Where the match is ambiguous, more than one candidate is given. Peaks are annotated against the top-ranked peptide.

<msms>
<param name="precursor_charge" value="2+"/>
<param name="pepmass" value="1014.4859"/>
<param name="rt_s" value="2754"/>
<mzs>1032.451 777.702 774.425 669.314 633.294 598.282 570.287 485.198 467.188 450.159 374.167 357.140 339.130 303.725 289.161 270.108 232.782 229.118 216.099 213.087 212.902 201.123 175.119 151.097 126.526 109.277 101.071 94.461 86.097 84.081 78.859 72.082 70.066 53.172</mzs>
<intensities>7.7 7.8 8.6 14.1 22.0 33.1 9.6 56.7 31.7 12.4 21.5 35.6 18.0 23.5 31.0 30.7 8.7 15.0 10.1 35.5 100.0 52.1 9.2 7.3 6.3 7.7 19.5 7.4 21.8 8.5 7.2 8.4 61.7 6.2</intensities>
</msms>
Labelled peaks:
* 175.119 = y1
* 289.161 = y2
* 633.294 = y5
* 229.118 = b2
* 201.123 = a2
* 270.108 = PDG internal
* 357.140 = PDGS internal
* 485.198 = PDGSQ internal
* 598.282 = PDGSQI internal
* 70.066 = immonium P
* 72.082 = immonium V
* 86.097 = immonium L/I
* 101.071 = immonium Q
Peptide call: DIPDGSQIAVANDVTNENR - strong, 90%
PTMs: none | Molecular formula: C82H134N26O34 | Monoisotopic mass: 2026.9556 Da | Mass error: +0.8 ppm | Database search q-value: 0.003 | Source protein: Lipoprotein (FTRO_0060640, A0A3F3HAB5) | Residues: 130-148 | Species: Fructobacillus tropaeoli | Stretches of unproven order: D1-I2, P3-V14, T15-E17

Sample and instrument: The analysed material came from Fructobacillus tropaeoli. Experimental condition: strain: CRL 2034; material: cell-free extract; medium: MRSf; time: 24 h growth; extract: size-exclusion chromatography selenium peak fraction, trypsin digest. Cleaved with trypsin. The mass spectrometer used was Q Exactive HF, with HCD as the fragmentation method.